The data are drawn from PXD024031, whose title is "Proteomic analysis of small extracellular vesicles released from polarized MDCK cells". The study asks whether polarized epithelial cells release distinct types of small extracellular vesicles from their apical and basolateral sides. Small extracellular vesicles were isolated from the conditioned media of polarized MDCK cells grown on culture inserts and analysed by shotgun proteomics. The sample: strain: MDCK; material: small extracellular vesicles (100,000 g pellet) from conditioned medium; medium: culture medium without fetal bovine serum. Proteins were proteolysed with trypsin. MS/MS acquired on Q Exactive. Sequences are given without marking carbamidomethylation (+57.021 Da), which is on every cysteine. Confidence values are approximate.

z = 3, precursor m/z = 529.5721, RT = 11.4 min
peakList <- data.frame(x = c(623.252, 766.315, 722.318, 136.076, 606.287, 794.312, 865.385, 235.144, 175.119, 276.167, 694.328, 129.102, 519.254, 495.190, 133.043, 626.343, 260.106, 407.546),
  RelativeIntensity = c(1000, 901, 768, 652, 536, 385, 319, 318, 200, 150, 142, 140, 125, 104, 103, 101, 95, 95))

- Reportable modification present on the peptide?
  The answer is no.

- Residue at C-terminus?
  R, that is, arginine.

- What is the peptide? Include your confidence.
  {"HNQDAGVVCSNETR": "high, 99%"}

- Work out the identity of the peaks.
  133.043 → immonium C(cam)
175.119 → y1
260.106 → VC internal
276.167 → y2
495.190 → b4
519.254 → y4
606.287 → y5
623.252 → b6
694.328 → a7
722.318 → b7
766.315 → y6
865.385 → y7

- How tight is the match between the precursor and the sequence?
  Calculated m/z 529.5707 implies an error of +2.6 ppm.